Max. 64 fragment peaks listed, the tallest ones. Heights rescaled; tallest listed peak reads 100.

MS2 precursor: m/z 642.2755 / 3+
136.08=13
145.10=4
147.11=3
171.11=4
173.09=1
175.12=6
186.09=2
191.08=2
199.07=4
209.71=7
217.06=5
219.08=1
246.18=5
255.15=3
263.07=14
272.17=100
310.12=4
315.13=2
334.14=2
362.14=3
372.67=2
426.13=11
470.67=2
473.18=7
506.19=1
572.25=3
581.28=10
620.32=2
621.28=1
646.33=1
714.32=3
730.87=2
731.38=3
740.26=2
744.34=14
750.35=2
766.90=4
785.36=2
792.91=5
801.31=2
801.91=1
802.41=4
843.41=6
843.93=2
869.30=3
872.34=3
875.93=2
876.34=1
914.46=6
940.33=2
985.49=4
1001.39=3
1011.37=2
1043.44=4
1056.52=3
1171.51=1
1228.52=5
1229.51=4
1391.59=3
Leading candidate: M(+15.99)DYGQEEAAAVYGHDPR (prob. 99%)
PTMs: oxidation on M1
Elemental formula: C81H117N23O30S
Calculated mass: 1923.8057 Da
Error: -0.6 ppm
Matched intensity: 71%
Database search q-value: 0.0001
Protein: NADH-glutamate synthase small subunit (gltD, P72762)
Precursor neutral mass: 1923.805 Da
Order not fixed by the main ion series: M1-D2, G4-E6, G13-D15
Peaks accounted for:
136.08=13 "imm(Y)"
145.10=4 "?"
147.11=3 "?"
171.11=4 "internal-AV"
173.09=1 "?"
175.12=6 "y1"
186.09=2 "internal-GQ"
191.08=2 "?"
199.07=4 "b2-CH4SO"
209.71=7 "?"
217.06=5 "?"
219.08=1 "?"
246.18=5 "?"
255.15=3 "y2-NH3"
263.07=14 "b2"
272.17=100 "y2"
310.12=4 "internal-GHD"
315.13=2 "internal-GQE"
334.14=2 "?"
362.14=3 "b3-CH4SO"
372.67=2 "y6++"
426.13=11 "b3"
470.67=2 "?"
473.18=7 "internal-YGHD"
506.19=1 "?"
572.25=3 "?"
581.28=10 "y5"
620.32=2 "?"
621.28=1 "?"
646.33=1 "?"
714.32=3 "?"
730.87=2 "?"
731.38=3 "?"
740.26=2 "b6"
744.34=14 "y6"
750.35=2 "y14++"
766.90=4 "?"
785.36=2 "?"
792.91=5 "?"
801.31=2 "?"
801.91=1 "?"
802.41=4 "?"
843.41=6 "y7"
843.93=2 "?"
869.30=3 "b7"
872.34=3 "?"
875.93=2 "?"
876.34=1 "b8-CH4SO"
914.46=6 "y8"
940.33=2 "b8"
985.49=4 "y9"
1001.39=3 "?"
1011.37=2 "b9"
1043.44=4 "?"
1056.52=3 "y10"
1171.51=1 "?"
1228.52=5 "?"
1229.51=4 "?"
1391.59=3 "?"

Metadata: organism=Synechocystis sp. PCC 6803 substr. GT-I. The sample: strain: PCC 6803 substrain GT-I; material: cells; medium: BG-11; setting: turbidostat photobioreactor, artificial day-night light regime, 7% CO2. Proteolytic enzyme: trypsin. Fragmentation was carried out by HCD, with Q Exactive HF as the instrument.